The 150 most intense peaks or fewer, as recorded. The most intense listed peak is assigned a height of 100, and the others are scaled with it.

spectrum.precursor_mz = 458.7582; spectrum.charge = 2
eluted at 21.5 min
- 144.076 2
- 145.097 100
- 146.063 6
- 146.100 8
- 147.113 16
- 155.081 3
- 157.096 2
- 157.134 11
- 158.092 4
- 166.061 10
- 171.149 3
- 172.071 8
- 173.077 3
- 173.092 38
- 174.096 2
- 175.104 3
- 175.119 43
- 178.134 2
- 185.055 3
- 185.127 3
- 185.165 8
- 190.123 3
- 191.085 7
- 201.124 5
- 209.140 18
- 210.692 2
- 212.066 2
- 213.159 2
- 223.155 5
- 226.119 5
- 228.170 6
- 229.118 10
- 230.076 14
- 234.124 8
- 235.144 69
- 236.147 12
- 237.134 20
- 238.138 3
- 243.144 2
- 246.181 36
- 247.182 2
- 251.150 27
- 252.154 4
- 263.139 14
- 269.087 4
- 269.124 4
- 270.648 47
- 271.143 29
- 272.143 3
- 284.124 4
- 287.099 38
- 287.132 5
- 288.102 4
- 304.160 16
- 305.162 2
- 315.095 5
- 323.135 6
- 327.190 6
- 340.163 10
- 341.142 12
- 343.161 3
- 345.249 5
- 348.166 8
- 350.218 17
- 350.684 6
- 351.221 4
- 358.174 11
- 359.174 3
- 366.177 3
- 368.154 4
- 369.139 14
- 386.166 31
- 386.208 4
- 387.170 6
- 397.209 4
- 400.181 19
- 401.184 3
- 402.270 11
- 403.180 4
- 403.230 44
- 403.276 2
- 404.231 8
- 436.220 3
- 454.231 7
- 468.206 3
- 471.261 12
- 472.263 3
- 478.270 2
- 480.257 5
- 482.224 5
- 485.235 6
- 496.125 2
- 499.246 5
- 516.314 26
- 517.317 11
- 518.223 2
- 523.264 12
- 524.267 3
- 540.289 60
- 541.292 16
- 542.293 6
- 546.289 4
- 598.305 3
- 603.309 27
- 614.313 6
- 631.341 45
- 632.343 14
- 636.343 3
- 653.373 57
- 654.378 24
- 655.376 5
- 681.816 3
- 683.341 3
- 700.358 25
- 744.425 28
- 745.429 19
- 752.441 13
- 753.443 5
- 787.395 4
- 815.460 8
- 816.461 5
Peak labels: 147.113 (y1); 246.181 (y2); 345.249 (y3); 402.270 (y4); 516.314 (y5); 631.341 (y6); 744.425 (y7); 815.460 (y8); 173.092 (b2); 228.170 (y2-H2O); 614.313 (y6-NH3); 155.081 (b2-H2O); 145.097 (a2); 287.099 (internal DNG); 343.161 (internal IDN); 386.166 (internal DNGV); 400.181 (internal IDNG); 146.100 (a2 13C); 174.096 (b2 13C); 247.182 (y2 13C); 288.102 (internal DNG 13C); 387.170 (internal DNGV 13C); 401.184 (internal IDNG 13C); 403.276 (y4 13C); 517.317 (y5 13C); 632.343 (y6 13C); 745.429 (y7 13C); 816.461 (y8 13C)
Proposed sequence: TAIDNGVVK
Posterior probability: 0.99
Mods: none | Precursor mass error: -0.8 ppm | Bonds covered: 8 of 8 | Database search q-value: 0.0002 | Source protein: Fructose-bisphosphate aldolase (MMYC01_201349, G0Z837) | Species: Madurella mycetomatis | Residues the ladder does not order: none
Likely co-fragmented peptide: MSPGEIER [z=2] - 175.119 (y1); 304.160 (y2); 546.289 (y4); 603.309 (y5); 700.358 (y6); 787.395 (y7)

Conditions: Taxonomy: Madurella mycetomatis. Conditions of this sample: strain: MM55; material: mycelia; treatment: iron limitation; time: 7 days; medium: iron-deplete yeast nitrogen base with glucose and glutamine, pH 6.5; extract: SDS lysate, FASP tryptic digest. Digestion: trypsin. The fragmentation method was HCD, and the measurements were made on Q Exactive.